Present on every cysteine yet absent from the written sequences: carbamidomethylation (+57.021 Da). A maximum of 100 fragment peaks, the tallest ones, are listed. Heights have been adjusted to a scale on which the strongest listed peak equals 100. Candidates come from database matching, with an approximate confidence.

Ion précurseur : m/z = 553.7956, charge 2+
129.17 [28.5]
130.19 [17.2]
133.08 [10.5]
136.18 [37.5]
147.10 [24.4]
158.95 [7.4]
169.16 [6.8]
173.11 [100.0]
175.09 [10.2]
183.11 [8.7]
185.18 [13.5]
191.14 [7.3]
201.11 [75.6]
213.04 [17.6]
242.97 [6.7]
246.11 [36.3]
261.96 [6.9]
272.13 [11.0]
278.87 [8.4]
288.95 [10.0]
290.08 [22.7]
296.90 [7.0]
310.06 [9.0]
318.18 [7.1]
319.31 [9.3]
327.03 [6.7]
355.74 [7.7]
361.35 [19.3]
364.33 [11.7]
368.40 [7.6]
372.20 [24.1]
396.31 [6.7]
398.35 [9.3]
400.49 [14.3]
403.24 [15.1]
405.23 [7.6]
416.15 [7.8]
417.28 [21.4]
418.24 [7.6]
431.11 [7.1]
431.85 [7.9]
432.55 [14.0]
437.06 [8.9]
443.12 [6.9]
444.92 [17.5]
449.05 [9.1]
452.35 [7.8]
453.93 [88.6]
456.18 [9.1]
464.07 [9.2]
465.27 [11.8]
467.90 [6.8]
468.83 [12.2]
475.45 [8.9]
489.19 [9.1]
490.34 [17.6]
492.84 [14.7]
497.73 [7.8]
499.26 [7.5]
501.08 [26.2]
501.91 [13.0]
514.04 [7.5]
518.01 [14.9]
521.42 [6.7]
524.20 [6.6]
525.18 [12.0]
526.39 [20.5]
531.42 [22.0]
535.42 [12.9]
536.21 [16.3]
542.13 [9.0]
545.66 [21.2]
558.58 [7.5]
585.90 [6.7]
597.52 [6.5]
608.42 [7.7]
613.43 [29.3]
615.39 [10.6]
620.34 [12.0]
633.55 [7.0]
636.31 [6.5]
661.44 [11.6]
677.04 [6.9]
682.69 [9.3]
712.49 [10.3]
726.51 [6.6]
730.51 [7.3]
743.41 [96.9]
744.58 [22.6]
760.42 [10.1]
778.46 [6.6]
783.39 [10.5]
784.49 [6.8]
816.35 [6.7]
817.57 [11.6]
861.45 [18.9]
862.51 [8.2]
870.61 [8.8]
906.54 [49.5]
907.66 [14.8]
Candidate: TVYPDREVK
Posterior probability: 95%
Formula: C49H79N13O16
Monoisotopic mass: 1105.5768 Da
Mass error: -0.1 ppm
Intensity explained: 41%
Interpreted peaks: 136.18 = imm. Y, 147.10 = y1, 173.11 = a2, 183.11 = b2-H2O, 201.11 = b2, 246.11 = y2, 364.33 = b3, 372.20 = y6++, 453.93 = y7++, 531.42 = y4, 743.41 = y6, 744.58 = y6 13C, 861.45 = b7, 862.51 = b7 13C, 906.54 = y7, 907.66 = y7 13C

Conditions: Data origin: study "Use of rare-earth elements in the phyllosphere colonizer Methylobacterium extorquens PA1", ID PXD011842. organism=Methylorubrum extorquens PA1. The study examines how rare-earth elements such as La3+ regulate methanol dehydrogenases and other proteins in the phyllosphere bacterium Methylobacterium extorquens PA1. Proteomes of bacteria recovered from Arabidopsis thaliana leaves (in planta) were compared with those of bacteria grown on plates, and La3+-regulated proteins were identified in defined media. Recorded for this sample: strain: PA1; material: bacterial cells. Cleavage enzyme: trypsin. MS instrument: Orbitrap Fusion | fragmentation: HCD. Fragment m/z values are accurate only to about 0.5.